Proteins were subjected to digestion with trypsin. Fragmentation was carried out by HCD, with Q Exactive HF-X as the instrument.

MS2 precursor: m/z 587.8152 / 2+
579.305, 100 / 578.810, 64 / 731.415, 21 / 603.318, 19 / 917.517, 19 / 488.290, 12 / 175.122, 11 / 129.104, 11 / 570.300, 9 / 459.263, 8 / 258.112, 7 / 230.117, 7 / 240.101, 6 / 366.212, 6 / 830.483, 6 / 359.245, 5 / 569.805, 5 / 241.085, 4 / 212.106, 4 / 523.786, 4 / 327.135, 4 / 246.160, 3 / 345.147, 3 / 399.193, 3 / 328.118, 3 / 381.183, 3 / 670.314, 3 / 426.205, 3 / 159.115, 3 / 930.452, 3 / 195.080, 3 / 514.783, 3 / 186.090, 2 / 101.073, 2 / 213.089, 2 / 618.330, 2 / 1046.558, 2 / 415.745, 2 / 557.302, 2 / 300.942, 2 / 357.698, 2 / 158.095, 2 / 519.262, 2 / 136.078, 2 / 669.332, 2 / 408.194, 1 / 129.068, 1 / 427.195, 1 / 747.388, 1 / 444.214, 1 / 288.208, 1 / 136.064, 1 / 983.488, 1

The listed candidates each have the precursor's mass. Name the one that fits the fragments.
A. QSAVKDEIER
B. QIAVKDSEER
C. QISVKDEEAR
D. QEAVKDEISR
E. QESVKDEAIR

QESVKDEAIR, listed as E. For the b and y ions, the match counts are 3 for A, 3 for B, 4 for C, 7 for D and 16 for E.

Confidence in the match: 0.99
Peak labels:
a(1) 101.073
y(1)-17 158.095
y(1) 175.122
a(2) 230.117
b(2)-18 240.101
b(2)-17 241.085
b(2) 258.112
y(2) 288.208
b(3)-18 327.135
b(3)-17 328.118
b(3) 345.147
y(6)-17^2 357.698
y(3) 359.245
y(6)^2 366.212
y(7)^2 415.745
b(4)-18 426.205
b(4) 444.214
y(8)^2 459.263
y(4) 488.290
y(9)-18^2 514.783
y(9)^2 523.786
precursor-18^2 578.810
precursor-17^2 579.305
y(5) 603.318
b(6)-18 669.332
b(6)-17 670.314
y(6) 731.415
y(7) 830.483
y(8) 917.517
b(9)-17 983.488
y(9) 1046.558